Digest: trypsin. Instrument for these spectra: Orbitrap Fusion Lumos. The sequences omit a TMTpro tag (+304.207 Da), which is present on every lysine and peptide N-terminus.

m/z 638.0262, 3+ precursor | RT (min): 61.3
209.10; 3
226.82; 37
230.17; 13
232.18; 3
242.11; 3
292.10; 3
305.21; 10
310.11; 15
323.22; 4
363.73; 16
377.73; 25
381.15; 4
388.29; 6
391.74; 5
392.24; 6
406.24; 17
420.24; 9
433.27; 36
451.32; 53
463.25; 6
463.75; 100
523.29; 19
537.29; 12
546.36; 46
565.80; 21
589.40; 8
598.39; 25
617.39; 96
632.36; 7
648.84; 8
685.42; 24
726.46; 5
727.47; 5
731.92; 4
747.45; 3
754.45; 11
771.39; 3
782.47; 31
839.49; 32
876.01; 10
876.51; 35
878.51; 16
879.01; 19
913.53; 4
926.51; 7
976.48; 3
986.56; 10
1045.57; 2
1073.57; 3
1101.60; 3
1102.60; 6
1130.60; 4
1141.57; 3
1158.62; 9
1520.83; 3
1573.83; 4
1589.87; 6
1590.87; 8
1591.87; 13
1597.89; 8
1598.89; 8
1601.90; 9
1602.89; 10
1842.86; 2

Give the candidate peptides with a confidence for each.
1. QLAHGDFGPSFK	high

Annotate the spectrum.
451.32: y1
598.39: y2
685.42: y3
782.47: y4
391.74: y4²⁺
839.49: y5
986.56: y6
1101.60: y7
1158.62: y8
433.27: b1
546.36: b2
617.39: b3
754.45: b4
377.73: b4²⁺
406.24: b5²⁺
926.51: b6
463.75: b6²⁺
1073.57: b7
537.29: b7²⁺
1130.60: b8
565.80: b8²⁺
648.84: b10-H2O²⁺
589.40: a3
726.46: a4
1045.57: a7
1102.60: a8
209.10: int(AH)
242.11: int(GPS)
310.11: int(HGD)
381.15: int(AHGD)
305.21: cleaved tag

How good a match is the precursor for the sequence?
Against the calculated m/z of 638.0239, the error is +3.5 ppm.

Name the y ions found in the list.
y1, y2, y3, y4, y5, y6, y7 and y8.